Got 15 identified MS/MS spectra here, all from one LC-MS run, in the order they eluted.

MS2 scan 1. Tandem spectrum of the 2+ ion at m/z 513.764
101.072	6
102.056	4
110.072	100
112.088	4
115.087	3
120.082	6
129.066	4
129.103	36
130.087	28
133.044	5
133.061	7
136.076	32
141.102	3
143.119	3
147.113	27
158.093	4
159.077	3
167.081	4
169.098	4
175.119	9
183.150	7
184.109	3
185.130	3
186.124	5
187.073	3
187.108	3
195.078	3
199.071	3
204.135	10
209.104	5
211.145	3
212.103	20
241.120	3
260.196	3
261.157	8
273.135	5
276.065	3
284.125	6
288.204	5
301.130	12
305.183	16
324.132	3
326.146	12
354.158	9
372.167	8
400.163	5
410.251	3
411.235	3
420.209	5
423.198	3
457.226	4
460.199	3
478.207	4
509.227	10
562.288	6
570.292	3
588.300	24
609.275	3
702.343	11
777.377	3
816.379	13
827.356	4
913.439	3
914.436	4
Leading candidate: LPNNPADTGK
Conf.: 99%
Close rivals: none
Molecular formula: C43H71N13O16
Protein match: Aconitate hydratase B (acnB, A0A0H3LKS2)
Order not shown by the fragments: P5-A6
Labelled peaks: y1-H2O at 129.10 | y1-NH3 at 130.09 | y1 at 147.11 | y6 at 588.30 | y3 at 305.18 | y8 at 816.38 | internal PNN at 326.15 | y7 at 702.34 | y2 at 204.14 | a2 at 183.15 | internal PAD at 284.13 | y4 at 420.21 | y2-H2O at 186.12 | y9 2+ at 457.23 | y9 at 913.44 | b2 at 211.15 | y2-NH3 at 187.11 | y6-H2O at 570.29 | internal PNNP at 423.20

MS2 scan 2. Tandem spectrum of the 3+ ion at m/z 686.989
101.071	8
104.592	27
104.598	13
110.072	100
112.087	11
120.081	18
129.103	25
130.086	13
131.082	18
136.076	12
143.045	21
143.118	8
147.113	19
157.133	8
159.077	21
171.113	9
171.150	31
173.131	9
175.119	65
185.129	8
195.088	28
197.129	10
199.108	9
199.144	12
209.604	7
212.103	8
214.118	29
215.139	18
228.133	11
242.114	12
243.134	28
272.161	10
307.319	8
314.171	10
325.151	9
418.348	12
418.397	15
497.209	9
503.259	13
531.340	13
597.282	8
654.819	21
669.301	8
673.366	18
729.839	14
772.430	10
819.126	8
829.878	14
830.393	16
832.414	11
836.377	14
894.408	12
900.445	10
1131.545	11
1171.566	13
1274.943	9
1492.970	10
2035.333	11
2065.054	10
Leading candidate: SALEAEGC(cam)EVHETDTVRR
Conf.: 90%
Close rivals: none
Molecular formula: C82H135N27O33S
Protein match: KDP operon transcriptional regulatory protein KdpE (kdpE, A0ABR4RKM3)
Order not shown by the fragments: S1-A2, A5-E6, G7-D14, T15-R17
Labelled peaks: immonium H at 110.07 | y1 at 175.12 | b2 at 159.08 | a2 at 131.08 | y12 2+ at 729.84 | y14 2+ at 829.88 | y4 at 531.34 | y15 2+ at 894.41 | immonium R-NH3 at 112.09 | b3 at 272.16 | internal ALE at 314.17

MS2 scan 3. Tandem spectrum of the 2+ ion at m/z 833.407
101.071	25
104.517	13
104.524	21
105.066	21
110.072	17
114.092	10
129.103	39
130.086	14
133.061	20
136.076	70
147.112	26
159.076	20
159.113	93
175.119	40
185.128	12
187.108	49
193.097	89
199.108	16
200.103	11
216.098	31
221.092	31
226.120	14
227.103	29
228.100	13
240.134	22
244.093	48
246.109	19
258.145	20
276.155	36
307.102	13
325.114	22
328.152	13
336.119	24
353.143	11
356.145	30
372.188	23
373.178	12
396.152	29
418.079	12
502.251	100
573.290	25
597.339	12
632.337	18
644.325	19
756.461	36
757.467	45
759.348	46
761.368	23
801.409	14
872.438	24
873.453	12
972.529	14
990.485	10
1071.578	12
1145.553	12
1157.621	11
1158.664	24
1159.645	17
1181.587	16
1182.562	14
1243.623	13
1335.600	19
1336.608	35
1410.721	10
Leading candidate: TGSLGDVM(ox)KESVEAAR
Conf.: 90%
Close rivals: none
Molecular formula: C67H116N20O27S
Protein match: Lon protease (lon_2, A0ABR4R9Y2)
Order not shown by the fragments: T1-G2, L4-K9, S11-A15
Labelled peaks: y1 at 175.12 | y8-NH3 at 872.44 | y7 at 761.37 | b2 at 159.08 | b3 at 246.11 | y6 at 632.34 | parent-CH4SO 2+ at 801.41 | y12-CH4SO at 1243.62 | b3-H2O at 228.10 | y10-CH4SO at 1071.58

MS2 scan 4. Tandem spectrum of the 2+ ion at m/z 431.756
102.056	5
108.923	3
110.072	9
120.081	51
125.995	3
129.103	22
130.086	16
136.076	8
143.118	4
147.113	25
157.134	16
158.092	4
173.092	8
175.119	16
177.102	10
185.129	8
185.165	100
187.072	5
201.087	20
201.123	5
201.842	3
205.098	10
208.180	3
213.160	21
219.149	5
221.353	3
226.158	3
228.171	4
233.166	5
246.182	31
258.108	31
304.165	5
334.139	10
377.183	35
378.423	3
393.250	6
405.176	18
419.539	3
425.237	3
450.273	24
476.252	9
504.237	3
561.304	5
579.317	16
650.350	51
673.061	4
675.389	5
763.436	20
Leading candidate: VLAEGFVK
Conf.: 99%
Close rivals: none
Molecular formula: C41H67N9O11
Protein match: Malate/L-lactate dehydrogenase (L490_4348, A0ABR4RLL8)
Order not shown by the fragments: none
Labelled peaks: a2 at 185.17 | immonium F at 120.08 | y6 at 650.35 | internal AEG at 258.11 | y2 at 246.18 | y1 at 147.11 | y4 at 450.27 | y1-H2O at 129.10 | b2 at 213.16 | y7 at 763.44 | internal AE at 201.09 | internal AEGF at 405.18 | internal LA-CO at 157.13 | y1-NH3 at 130.09 | y5 at 579.32 | internal GF-CO at 177.10 | internal GF at 205.10 | internal EGF at 334.14 | internal LA at 185.13 | internal AE-CO at 173.09 | y3 at 393.25 | y5-H2O at 561.30 | internal EG at 187.07 | immonium E at 102.06 | internal GFV at 304.17 | y2-H2O at 228.17

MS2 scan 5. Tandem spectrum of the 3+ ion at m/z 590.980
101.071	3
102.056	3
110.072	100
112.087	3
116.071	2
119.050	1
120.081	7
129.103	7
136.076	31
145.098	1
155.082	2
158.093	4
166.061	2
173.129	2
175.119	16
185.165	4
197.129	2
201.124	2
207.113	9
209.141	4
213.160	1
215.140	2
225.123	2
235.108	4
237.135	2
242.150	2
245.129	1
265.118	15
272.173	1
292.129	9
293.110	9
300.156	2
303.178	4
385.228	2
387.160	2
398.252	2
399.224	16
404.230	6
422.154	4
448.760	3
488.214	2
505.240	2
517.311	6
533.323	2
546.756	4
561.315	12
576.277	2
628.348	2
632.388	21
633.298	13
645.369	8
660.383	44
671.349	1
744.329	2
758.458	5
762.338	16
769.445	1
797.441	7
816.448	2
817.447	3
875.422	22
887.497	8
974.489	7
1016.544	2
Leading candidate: RGLAYVHVIEGATGGDR
Conf.: 99%
Close rivals: none
Molecular formula: C76H123N25O24
Protein match: Oxidoreductase, FAD/FMN dependent (L490_1540, A0ABR4R986)
Order not shown by the fragments: R1-A4, T13-D16
Labelled peaks: immonium H at 110.07 | b6 at 660.38 | immonium Y at 136.08 | y9 at 875.42 | a6 at 632.39 | b7 2+ at 399.22 | y8 at 762.34 | y1 at 175.12 | y7 at 633.30 | b5 at 561.32 | internal AY-CO at 207.11 | y10 at 974.49 | b7 at 797.44 | internal AY at 235.11 | internal VH-CO at 209.14 | internal VI-CO at 185.17 | y1-NH3 at 158.09 | immonium R-NH3 at 112.09 | b8 2+ at 448.76 | immonium E at 102.06 | internal VH at 237.14 | y8-H2O at 744.33 | internal GLA at 242.15 | y5 at 505.24 | b4 at 398.25 | a5 at 533.32 | y4-NH3 at 387.16 | y6 at 576.28 | internal IEG at 300.16 | y5-NH3 at 488.21 | internal VI at 213.16 | a7 at 769.45

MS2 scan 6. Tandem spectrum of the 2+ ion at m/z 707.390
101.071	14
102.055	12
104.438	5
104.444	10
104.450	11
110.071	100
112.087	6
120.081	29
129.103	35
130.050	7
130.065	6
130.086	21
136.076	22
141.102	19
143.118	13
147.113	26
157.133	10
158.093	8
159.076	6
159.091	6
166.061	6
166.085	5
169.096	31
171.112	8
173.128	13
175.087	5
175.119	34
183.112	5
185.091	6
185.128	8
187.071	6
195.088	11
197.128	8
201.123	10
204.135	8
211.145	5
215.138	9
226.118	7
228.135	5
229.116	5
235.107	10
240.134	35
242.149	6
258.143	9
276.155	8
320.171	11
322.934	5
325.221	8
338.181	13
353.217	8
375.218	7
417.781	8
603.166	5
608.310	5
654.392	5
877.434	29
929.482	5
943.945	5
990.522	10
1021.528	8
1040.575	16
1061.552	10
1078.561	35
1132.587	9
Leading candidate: LAPAALGTDTGASIR
Conf.: 90%
Close rivals: none
Molecular formula: C60H104N18O21
Protein match: Indole acetimide hydrolase (L490_3841, A0ABR4RBZ0)
Order not shown by the fragments: L1-A2, G7-I14
Labelled peaks: y1 at 175.12 | y9 at 877.43 | y10 at 990.52 | a2 at 157.13 | y11 at 1061.55 | y12 at 1132.59 | a4 at 325.22 | y1-NH3 at 158.09 | b4 at 353.22 | b2 at 185.13 | b12-H2O at 1021.53 | immonium R-NH3 at 112.09

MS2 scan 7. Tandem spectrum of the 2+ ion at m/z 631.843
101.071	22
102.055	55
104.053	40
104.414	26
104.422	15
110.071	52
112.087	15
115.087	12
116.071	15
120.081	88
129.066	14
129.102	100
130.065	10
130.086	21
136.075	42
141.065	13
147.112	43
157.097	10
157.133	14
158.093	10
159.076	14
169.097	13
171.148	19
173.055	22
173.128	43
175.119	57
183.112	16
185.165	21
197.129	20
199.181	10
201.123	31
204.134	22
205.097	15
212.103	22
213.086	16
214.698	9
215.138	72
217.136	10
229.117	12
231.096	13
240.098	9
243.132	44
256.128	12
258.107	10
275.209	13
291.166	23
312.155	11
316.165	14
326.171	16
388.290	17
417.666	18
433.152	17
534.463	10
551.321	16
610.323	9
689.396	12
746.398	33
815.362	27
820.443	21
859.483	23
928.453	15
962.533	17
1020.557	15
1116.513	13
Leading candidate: LETVMWDIKK
Conf.: 99%
Close rivals: none
Molecular formula: C58H95N13O16S
Protein match: Citrate synthase (prpC, A0ABR4RIM4)
Order not shown by the fragments: L1-E2, T3-V4, W6-D7
Labelled peaks: y1-H2O at 129.10 | a2 at 215.14 | immonium E at 102.06 | b2 at 243.13 | y1 at 147.11 | immonium M at 104.05 | y1-NH3 at 130.09 | y6 at 820.44 | internal MWD at 433.15 | y3 at 388.29 | b3-H2O at 326.17 | y8 at 1020.56 | y2 at 275.21 | y5 at 689.40

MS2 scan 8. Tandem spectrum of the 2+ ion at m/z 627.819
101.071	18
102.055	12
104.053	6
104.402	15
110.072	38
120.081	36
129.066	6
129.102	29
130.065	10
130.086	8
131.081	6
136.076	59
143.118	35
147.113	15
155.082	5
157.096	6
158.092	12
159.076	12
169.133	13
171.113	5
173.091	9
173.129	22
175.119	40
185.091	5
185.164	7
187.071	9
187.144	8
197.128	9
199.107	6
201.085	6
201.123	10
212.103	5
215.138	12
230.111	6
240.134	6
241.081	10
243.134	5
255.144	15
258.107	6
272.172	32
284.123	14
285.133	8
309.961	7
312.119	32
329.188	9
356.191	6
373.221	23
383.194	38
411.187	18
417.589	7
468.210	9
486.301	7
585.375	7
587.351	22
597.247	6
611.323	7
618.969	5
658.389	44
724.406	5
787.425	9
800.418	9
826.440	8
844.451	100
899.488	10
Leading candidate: (pyro)-QEAVGEATLTPR
Conf.: 99%
Close rivals: none
Molecular formula: C53H87N15O20
Protein match: Glycoside hydrolase, family 31 (L490_3987, A0ABR4RAW1)
Order not shown by the fragments: Q1-E2
Labelled peaks: y8 at 844.45 | y6 at 658.39 | y1 at 175.12 | a4 at 383.19 | internal AV-CO at 143.12 | y2 at 272.17 | b3 at 312.12 | internal VG-CO at 129.10 | y3 at 373.22 | y5 at 587.35 | immonium Q at 101.07 | b4 at 411.19 | y2-NH3 at 255.14 | a3 at 284.12 | immonium E at 102.06 | y1-NH3 at 158.09 | internal GE-CO at 159.08 | internal TL at 215.14 | b2 at 241.08 | y7 at 787.43 | internal TL-H2O at 197.13 | internal GE at 187.07 | b5 at 468.21 | internal AT at 173.09 | y8-H2O at 826.44 | internal TL-CO at 187.14 | y4 at 486.30 | internal TP at 199.11 | internal GEA at 258.11 | b6 at 597.25 | internal VG at 157.10 | y3-NH3 at 356.19 | internal EA at 201.09 | internal AT-H2O at 155.08 | internal AV at 171.11

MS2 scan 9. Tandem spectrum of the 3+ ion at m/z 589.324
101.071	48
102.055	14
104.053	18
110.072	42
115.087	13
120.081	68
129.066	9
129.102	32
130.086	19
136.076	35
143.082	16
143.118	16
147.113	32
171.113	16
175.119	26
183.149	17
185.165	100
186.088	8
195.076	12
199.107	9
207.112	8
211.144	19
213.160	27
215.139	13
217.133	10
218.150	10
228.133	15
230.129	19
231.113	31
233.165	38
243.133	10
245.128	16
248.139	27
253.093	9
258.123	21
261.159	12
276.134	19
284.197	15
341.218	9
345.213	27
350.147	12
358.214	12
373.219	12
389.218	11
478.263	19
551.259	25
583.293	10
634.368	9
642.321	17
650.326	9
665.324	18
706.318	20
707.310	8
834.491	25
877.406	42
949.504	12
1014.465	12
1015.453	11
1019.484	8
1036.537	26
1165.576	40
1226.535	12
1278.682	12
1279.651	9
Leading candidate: LVQFIESDSIRPYAK
Conf.: 99%
Close rivals: none
Molecular formula: C81H128N20O24
Protein match: Bacteriophage Mx8 p63 C-terminal domain-containing protein (BB2198, A0A0H3LMR3)
Order not shown by the fragments: L1-V2, S9-I10, P12-Y13
Labelled peaks: a2 at 185.17 | immonium F at 120.08 | immonium Q at 101.07 | y10 at 1165.58 | immonium Y at 136.08 | y1-H2O at 129.10 | y1 at 147.11 | b2 at 213.16 | y9 at 1036.54 | y7 at 834.49 | y4 at 478.26 | y1-NH3 at 130.09 | immonium E at 102.06 | y11 at 1278.68 | y8 at 949.50 | internal QFI at 389.22 | y2 at 218.15 | y10 2+ at 583.29 | y5 at 634.37 | b3 at 341.22
Probable second peptide in the scan: AALGLLPDHPDYEPTR (3+, m/z 588.97): b2 at 143.08 | y1 at 175.12 | y3 at 373.22 | y5 at 665.32 | y7 at 877.41 | y8 at 1014.47 | y10 at 1226.54

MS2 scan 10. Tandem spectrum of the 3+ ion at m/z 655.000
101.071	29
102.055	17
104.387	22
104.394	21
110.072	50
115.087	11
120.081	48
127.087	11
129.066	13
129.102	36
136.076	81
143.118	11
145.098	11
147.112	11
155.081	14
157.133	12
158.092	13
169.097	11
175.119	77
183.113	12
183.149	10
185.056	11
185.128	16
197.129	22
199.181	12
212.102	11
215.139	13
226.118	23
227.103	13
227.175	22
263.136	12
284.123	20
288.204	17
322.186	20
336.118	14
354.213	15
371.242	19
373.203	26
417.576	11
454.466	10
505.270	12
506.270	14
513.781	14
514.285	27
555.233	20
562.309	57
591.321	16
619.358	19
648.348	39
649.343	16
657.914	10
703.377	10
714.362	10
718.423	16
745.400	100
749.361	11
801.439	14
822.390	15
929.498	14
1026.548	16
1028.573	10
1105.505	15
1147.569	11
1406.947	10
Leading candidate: SWSGHVPAPEGLPGGYPVR
Conf.: 90%
Close rivals: none
Molecular formula: C90H131N25O25
Protein match: N-acetyltransferase YedL (L490_0866, A0ABR4RGQ2)
Order not shown by the fragments: S1-H5, V6-A8, P9-G11, G15-Y16, P17-V18
Labelled peaks: y7 at 745.40 | immonium Y at 136.08 | y1 at 175.12 | immonium H at 110.07 | y6 at 648.35 | y7 2+ at 373.20 | internal VP at 197.13 | b5 at 555.23 | internal PEG at 284.12 | y3 at 371.24 | immonium E at 102.06 | y5 at 591.32 | y10-H2O at 1026.55 | b11 at 1105.51 | b8 at 822.39 | y3-NH3 at 354.21 | internal PG at 155.08 | internal PE at 227.10 | y1-NH3 at 158.09 | internal PA at 169.10 | internal PGG at 212.10 | internal PG-CO at 127.09

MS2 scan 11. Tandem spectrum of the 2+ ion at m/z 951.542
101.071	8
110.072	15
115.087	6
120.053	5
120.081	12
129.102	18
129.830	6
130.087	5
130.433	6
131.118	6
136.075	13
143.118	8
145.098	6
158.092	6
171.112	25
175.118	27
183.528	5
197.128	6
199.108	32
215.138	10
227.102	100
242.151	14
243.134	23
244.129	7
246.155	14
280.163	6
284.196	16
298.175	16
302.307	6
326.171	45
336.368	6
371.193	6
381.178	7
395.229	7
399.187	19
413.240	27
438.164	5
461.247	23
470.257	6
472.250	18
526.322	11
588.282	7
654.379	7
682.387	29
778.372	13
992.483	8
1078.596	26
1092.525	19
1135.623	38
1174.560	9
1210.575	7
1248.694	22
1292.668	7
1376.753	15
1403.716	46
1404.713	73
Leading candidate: AVLELQLGPNGKPLPEAR
Conf.: 99%
Close rivals: none
Molecular formula: C85H144N24O25
Protein match: Lipopolysaccharide export system ATP-binding protein LptB (lptB, A0ABR4RLX0)
Order not shown by the fragments: A1-V2, P9-K12, P13-L14, P15-E16
Labelled peaks: y11 at 1135.62 | y6 at 682.39 | b4 at 413.24 | y1 at 175.12 | y10 at 1078.60 | b2 at 171.11 | y12 at 1248.69 | y4 at 472.25 | b3 at 284.20 | y13 at 1376.75 | y2 at 246.16 | b5 at 526.32 | a2 at 143.12 | immonium Q at 101.07 | b6 at 654.38 | b4-H2O at 395.23 | y1-NH3 at 158.09 | internal ELQ at 371.19
Probable second peptide in the scan: TAPEVPTITNVTTDAASGR (2+, m/z 950.98): b4 at 399.19 | y5 at 461.25 | y8 at 778.37 | y11 at 1092.53 | y14 at 1403.72

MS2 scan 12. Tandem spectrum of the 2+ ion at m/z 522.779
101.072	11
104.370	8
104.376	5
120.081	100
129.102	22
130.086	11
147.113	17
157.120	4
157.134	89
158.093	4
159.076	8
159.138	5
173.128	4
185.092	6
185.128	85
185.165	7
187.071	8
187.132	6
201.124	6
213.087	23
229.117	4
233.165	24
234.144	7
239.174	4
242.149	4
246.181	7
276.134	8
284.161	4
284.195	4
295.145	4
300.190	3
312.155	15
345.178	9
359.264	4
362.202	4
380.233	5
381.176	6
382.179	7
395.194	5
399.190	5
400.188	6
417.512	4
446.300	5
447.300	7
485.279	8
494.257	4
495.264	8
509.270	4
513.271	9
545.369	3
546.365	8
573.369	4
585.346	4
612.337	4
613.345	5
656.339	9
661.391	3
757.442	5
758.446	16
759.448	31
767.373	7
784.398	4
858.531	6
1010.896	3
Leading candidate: FLQFFQSK
Conf.: 99%
Close rivals: none
Molecular formula: C52H73N11O12
Protein match: Alanine--tRNA ligase (alaS, Q7WHL6)
Order not shown by the fragments: F1-L2
Labelled peaks: immonium F at 120.08 | a2 at 233.17 | y1-H2O at 129.10 | y1 at 147.11 | immonium Q at 101.07 | y1-NH3 at 130.09 | y3-NH3 at 345.18 | y5 at 656.34 | y2 at 234.14 | y6-NH3 at 767.37 | y3 at 362.20 | y4 at 509.27 | y6 at 784.40

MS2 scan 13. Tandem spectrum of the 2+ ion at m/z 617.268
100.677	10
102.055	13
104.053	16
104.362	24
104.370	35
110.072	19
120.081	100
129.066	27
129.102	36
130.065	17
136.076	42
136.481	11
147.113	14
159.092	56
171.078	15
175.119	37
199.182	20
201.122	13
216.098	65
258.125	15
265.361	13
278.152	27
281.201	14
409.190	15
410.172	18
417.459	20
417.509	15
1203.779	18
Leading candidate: TNAEFFDMMK
Conf.: 90%
Close rivals: none
Molecular formula: C54H80N12O17S2
Protein match: Transcription termination factor Rho (rho, A0ABR4RBF0)
Order not shown by the fragments: T1-N2, A3-D7
Labelled peaks: immonium F at 120.08 | b2 at 216.10 | y1-H2O at 129.10 | y2 at 278.15 | internal FFD at 410.17 | immonium M at 104.05 | y3 at 409.19 | y1 at 147.11 | immonium E at 102.06

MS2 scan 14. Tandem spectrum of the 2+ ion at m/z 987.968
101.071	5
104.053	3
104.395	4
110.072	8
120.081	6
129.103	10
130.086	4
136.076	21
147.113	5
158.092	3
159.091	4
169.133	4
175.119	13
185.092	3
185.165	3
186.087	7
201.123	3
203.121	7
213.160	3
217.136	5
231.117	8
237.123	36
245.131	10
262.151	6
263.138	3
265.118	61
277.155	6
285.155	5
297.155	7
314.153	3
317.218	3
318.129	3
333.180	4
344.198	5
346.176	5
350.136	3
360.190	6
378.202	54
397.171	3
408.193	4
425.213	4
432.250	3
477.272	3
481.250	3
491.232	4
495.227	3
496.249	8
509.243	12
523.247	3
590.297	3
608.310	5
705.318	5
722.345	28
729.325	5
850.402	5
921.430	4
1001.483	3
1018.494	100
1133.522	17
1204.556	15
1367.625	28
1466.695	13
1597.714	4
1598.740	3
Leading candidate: TYLMVYADPAQPEAYSR
Conf.: 99%
Close rivals: none
Molecular formula: C89H131N21O28S
Protein match: Anthranilate synthase component 1 (trpE, A0ABR4RLE2)
Order not shown by the fragments: T1-Y2, P9-A10, P12-E13
Labelled peaks: y9 at 1018.49 | b2 at 265.12 | b3 at 378.20 | a2 at 237.12 | y12 at 1367.63 | y6 at 722.35 | immonium Y at 136.08 | y10 at 1133.52 | y11 at 1204.56 | y1 at 175.12 | y13 at 1466.70 | b4 at 509.24 | internal LM at 245.13 | y4 at 496.25 | internal MV at 231.12 | internal PAQ at 297.16 | internal MV-CO at 203.12 | b3-H2O at 360.19 | y2 at 262.15 | internal YL at 277.16 | b5 at 608.31 | internal LMV at 344.20 | y7 at 850.40 | internal LM-CO at 217.14 | y6-NH3 at 705.32 | immonium Q at 101.07 | b4-H2O at 491.23 | y3 at 425.21 | internal YLM at 408.19 | y14 at 1597.71 | immonium M at 104.05 | internal YAD at 350.14 | b5-H2O at 590.30 | a4 at 481.25 | y1-NH3 at 158.09 | internal VY at 263.14 | internal PAQPE at 523.25

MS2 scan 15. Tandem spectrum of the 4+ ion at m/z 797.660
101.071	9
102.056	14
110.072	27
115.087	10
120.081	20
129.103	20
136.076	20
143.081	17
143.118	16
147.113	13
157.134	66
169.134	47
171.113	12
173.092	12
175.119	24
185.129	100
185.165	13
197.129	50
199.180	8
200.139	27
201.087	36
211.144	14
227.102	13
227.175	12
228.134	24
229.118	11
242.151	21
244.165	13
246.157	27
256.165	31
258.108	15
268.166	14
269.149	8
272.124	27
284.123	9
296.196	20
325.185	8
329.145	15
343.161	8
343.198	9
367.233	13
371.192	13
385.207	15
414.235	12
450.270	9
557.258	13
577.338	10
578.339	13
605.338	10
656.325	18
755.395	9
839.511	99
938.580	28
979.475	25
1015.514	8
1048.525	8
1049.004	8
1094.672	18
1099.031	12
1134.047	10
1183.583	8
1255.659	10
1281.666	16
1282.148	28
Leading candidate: LAAEAGLPVVATHPVQFLDRDEFQAHEAR
Conf.: 90%
Close rivals: none
Molecular formula: C142H219N41O43
Protein match: DNA polymerase III subunit alpha (L490_3254, A0ABR4RHB4)
Order not shown by the fragments: L1-A2, A5-L7, P8-V9, A11-H13, P14-E27
Labelled peaks: b2 at 185.13 | a2 at 157.13 | b3 at 256.17 | internal AAE at 272.12 | y2 at 246.16 | immonium H at 110.07 | y16 2+ at 979.48 | y1 at 175.12 | internal AGL at 242.15 | immonium F at 120.08 | internal PVV at 296.20 | y22 2+ at 1281.67 | internal AEAG at 329.15 | b4 at 385.21 | internal EAG at 258.11 | immonium E at 102.06 | internal GLP at 268.17 | internal GLPV at 367.23 | internal EAGL at 371.19 | internal PVVATH at 605.34 | y19 2+ at 1134.05 | immonium Q at 101.07 | y20 2+ at 1183.58 | internal PVQ at 325.19 | internal AAEA at 343.16

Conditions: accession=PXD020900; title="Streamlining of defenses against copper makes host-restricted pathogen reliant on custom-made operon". Sampled organism(s): Bordetella bronchiseptica. Sample conditions: material: cells; medium: Stainer-Scholte medium. The digestion used trypsin. Instrument used: Q Exactive.